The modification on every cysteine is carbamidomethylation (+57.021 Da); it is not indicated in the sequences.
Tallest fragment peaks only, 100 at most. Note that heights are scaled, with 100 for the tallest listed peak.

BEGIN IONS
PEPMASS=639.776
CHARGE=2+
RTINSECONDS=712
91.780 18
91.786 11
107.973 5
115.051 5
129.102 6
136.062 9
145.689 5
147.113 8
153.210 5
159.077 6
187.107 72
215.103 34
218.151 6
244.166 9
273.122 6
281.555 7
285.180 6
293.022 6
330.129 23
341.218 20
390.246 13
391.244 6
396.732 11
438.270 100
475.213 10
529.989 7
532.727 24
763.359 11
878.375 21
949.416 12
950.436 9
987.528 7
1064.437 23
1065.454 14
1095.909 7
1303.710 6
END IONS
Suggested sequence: DVDADEEDSRK
Confidence: 99%
Mods: none | Molecular formula: C49H79N15O25 | Calculated monoisotopic mass: 1277.5372 Da | Share of listed intensity explained: 47% | Protein's organism: Mus musculus | Measured neutral mass: 1277.537 Da
Fragment annotation: [(147.113, "y1"), (390.246, "y3"), (763.359, "y6"), (878.375, "y7"), (949.416, "y8"), (475.213, "y8^2+"), (1064.437, "y9"), (532.727, "y9^2+"), (215.103, "b2"), (330.129, "b3"), (129.102, "y1-18"), (187.107, "a2")]

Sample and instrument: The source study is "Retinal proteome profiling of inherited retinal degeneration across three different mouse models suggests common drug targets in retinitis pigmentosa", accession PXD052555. This one is from Mus musculus. Sample conditions: material: retina; genotype: wild type; health: healthy; time: postnatal day 38; setting: dark rearing to postnatal day 28, then cyclic light rearing for 9 days; sex: male. Digestion of the proteins employed trypsin. The instrument was Q Exactive, and the fragmentation method was HCD.